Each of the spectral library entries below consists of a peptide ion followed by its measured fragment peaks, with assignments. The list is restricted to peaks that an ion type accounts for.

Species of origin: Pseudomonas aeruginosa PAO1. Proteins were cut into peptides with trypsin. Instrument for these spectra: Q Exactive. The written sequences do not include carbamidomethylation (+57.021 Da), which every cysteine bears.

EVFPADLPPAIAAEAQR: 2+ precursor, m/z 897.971
141.102	2 "int PA-CO"
169.097	2 "int PA"
175.118	2 "y(1)"
201.123	7 "a(2)"
211.106	1 "b(2)-H2O"
229.117	13 "b(2)"
284.123	33 "int PAD"
300.156	1 "int ADL"
374.212	2 "y(3)"
379.236	1 "int LPPA"
397.207	13 "int PADL"
431.190	7 "int FPAD"
494.258	2 "int PADLP"
512.281	29 "y(10)²⁺"
544.278	4 "b(5)"
574.295	1 "y(5)"
641.293	4 "b(6)-H2O"
645.330	7 "y(6)"
710.380	5 "y(14)²⁺"
744.395	2 "a(7)"
758.417	2 "y(7)"
772.394	4 "b(7)"
783.924	2 "y(15)²⁺"
829.456	1 "y(8)"
926.504	15 "y(9)"
1006.526	1 "y(10)-NH3"
1023.555	100 "y(10)"
1136.643	14 "y(11)"
1251.661	7 "y(12)"
1322.710	4 "y(13)"
1419.750	18 "y(14)"
Confidence: almost certain